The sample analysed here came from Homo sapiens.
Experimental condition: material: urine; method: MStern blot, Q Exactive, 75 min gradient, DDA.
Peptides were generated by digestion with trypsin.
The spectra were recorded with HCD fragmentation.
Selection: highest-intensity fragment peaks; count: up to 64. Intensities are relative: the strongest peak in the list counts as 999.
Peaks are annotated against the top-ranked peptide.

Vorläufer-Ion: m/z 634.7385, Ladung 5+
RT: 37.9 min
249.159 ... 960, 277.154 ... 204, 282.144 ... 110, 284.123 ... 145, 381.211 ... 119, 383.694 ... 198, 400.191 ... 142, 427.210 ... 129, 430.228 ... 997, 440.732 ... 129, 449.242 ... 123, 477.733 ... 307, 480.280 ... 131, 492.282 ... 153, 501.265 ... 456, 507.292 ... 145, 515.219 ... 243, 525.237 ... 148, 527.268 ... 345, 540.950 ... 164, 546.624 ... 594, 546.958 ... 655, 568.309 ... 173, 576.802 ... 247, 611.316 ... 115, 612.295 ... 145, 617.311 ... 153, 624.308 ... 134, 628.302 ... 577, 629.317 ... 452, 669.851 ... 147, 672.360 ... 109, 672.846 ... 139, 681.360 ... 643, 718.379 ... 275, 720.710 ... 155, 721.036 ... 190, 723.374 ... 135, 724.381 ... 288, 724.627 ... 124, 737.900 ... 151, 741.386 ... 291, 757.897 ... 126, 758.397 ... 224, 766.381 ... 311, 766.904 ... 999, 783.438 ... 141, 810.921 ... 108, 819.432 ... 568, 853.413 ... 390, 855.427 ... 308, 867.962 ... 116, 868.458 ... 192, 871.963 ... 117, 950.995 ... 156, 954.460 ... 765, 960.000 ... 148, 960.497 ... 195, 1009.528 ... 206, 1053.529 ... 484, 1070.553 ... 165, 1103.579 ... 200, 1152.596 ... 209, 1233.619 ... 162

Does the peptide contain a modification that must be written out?
None to report.

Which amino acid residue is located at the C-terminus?
K, that is, lysine.

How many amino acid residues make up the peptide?
The peptide has 28 residues.

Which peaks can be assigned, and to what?
m/z 430.228: y4
m/z 501.265: y5 +A
m/z 629.317: y6 +Q
m/z 766.381: y7 +H
m/z 383.694: y7 2+
m/z 853.413: y8 +S
m/z 427.210: y8 2+
m/z 954.460: y9 +T
m/z 477.733: y9 2+
m/z 1053.529: y10 +V
m/z 527.268: y10 2+
m/z 1152.596: y11 +V
m/z 576.802: y11 2+
m/z 669.851: y13 2+ +SV
m/z 718.379: y14 2+ +P
m/z 766.904: y15 2+ +P
m/z 720.710: y20 3+
m/z 758.397: y21 3+ +I
m/z 277.154: b2 +YL
m/z 568.309: b4 +KY
m/z 783.438: b6 +SK
m/z 449.242: b7 2+ +N
m/z 819.432: b13 2+
m/z 546.624: b13 3+
m/z 867.962: b14 2+ +P
m/z 960.000: b16 2+ +PS
m/z 1009.528: b17 2+ +V
m/z 611.316: y6-H2O
m/z 612.295: y6-NH3
m/z 757.897: y15-H2O 2+
m/z 440.732: b7-NH3 2+
m/z 810.921: b13-NH3 2+
m/z 950.995: b16-H2O 2+
m/z 249.159: a2
m/z 282.144: PPS internal
m/z 284.123: PGE internal
m/z 381.211: PPSV internal
m/z 400.191: DRQ internal
m/z 480.280: PPSVV internal
m/z 492.282: LKYS internal
m/z 507.292: KYSK internal
m/z 515.219: DRQD internal
m/z 546.958: b13 3+ 13C
m/z 868.458: b14 2+ 13C
m/z 960.497: b16 2+ 13C

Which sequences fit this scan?
YLKYSKNILDRQDPPSVVVTSHQAPGEK (99%)

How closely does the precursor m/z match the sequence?
The calculated m/z comes out at 634.7386, for an error of -0.2 ppm.

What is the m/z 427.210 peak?
It is y8 2+ at m/z 427.210: the last 8 residues (SHQAPGEK), charge 2+.

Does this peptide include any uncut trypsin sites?
3 (after K3, K6 and R11).